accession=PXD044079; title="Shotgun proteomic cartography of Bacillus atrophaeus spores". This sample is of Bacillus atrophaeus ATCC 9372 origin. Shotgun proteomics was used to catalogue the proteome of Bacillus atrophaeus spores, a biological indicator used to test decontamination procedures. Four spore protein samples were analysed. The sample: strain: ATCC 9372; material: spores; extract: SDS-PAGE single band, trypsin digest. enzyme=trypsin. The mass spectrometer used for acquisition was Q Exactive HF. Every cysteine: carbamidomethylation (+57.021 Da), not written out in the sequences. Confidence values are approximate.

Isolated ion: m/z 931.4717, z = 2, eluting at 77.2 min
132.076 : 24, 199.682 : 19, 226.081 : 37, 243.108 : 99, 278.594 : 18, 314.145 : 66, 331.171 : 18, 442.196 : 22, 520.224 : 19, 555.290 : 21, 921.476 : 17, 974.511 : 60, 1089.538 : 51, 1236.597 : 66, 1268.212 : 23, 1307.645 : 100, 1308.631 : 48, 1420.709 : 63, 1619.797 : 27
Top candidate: NQAQLAFDAGEEELAKK - very likely
Precursor mass error: +3.8 ppm
Intensity explained: 77%
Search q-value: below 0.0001
Protein: Modulator of liaIHGFSR (YvqIHGFEC) operon expression (BATR1942_14480, A0ABM5M0V8)
Residues: 72-88
Organism: Bacillus atrophaeus
Neutral mass: 1860.929 Da
Order taken from the database: N1-Q2, A9-K17
Annotated peaks: 974.511: y9, 1089.538: y10, 1236.597: y11, 1307.645: y12, 1420.709: y13, 1619.797: y15, 243.108: b2, 314.145: b3, 442.196: b4, 555.290: b5, 226.081: b2-NH3